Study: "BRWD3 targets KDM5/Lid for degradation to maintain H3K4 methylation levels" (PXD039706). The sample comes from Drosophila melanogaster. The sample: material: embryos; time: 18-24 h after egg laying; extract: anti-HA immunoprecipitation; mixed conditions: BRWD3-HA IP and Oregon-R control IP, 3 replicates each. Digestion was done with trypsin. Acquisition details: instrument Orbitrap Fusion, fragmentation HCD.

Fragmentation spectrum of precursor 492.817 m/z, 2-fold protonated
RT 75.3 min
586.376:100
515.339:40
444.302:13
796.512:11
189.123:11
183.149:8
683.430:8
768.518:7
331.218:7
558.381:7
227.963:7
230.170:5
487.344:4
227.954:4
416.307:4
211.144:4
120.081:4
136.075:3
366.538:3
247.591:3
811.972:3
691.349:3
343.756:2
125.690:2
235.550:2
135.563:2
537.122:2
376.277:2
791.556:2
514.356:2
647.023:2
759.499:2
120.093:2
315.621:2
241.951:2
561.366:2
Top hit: (tmt)-TLAAPIVA
Probability correct: 99%
Modifications: a TMT 6/10/11-plex tag on the N-terminus; Matched intensity: 79%; Cleavages seen: 6 of 7; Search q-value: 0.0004; Source protein: Cuticular protein 64Ad (Cpr64Ad, Q9VZF9); Protein positions: 240-247; Neutral mass: 983.619 Da; Residues the ladder does not order: V7-A8
Fragment matches:
183.149 → PI-CO internal
189.123 → y2
211.144 → PI internal
230.170 → cleaved tag
331.218 → b1
416.307 → a2
444.302 → b2
487.344 → a3
515.339 → b3
558.381 → a4
586.376 → b4
683.430 → b5
768.518 → a6
796.512 → b6